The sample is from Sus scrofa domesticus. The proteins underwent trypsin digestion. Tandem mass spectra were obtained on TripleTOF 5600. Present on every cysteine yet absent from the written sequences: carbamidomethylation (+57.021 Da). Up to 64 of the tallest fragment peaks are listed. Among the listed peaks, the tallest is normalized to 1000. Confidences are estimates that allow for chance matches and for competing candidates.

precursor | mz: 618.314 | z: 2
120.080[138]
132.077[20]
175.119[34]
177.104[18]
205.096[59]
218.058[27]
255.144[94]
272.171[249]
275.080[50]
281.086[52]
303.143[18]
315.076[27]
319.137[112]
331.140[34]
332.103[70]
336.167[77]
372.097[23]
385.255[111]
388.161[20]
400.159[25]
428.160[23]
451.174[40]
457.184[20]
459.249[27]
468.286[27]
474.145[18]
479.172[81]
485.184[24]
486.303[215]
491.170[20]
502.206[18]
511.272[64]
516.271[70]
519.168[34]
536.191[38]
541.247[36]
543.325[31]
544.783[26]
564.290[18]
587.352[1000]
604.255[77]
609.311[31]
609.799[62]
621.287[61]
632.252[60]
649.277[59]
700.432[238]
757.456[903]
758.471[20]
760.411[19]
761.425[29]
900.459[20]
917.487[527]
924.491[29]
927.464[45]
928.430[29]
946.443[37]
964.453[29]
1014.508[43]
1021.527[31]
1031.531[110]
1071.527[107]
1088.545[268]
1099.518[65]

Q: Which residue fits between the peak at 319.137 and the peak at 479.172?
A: Peak-to-peak difference 160.035; matches cysteine (C) with carbamidomethylation, residue mass 160.031.

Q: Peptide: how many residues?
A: Its length is 11 residues.

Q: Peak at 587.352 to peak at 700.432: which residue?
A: The residue matching the gap of 113.080 is leucine or isoleucine (L/I), residue mass 113.084.

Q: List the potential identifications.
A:
1) FGNCGITTLPR 99%

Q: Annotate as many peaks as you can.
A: 175.119 is y1, 272.171 is y2, 385.255 is y3, 486.303 is y4, 587.352 is y5, 700.432 is y6, 757.456 is y7, 917.487 is y8, 459.249 is y8^2+, 1031.531 is y9, 516.271 is y9^2+, 1088.545 is y10, 544.783 is y10^2+, 205.096 is b2, 319.137 is b3, 479.172 is b4, 536.191 is b5, 649.277 is b6, 964.453 is b9, 255.144 is y2-NH3, 468.286 is y4-H2O, 900.459 is y8-NH3, 1014.508 is y9-NH3, 1071.527 is y10-NH3, 519.168 is b5-NH3, 632.252 is b6-NH3, 946.443 is b9-H2O, 177.104 is a2, 451.174 is a4, 609.311 is parent-H2O^2+, 609.799 is parent-NH3^2+, 218.058 is internal-CG, 275.080 is internal-NC, 331.140 is internal-CGI, 332.103 is internal-GNC, 120.080 is immonium F

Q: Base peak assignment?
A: Peak at m/z 587.352, assigned y5: the last 5 residues (TTLPR), charge 1+.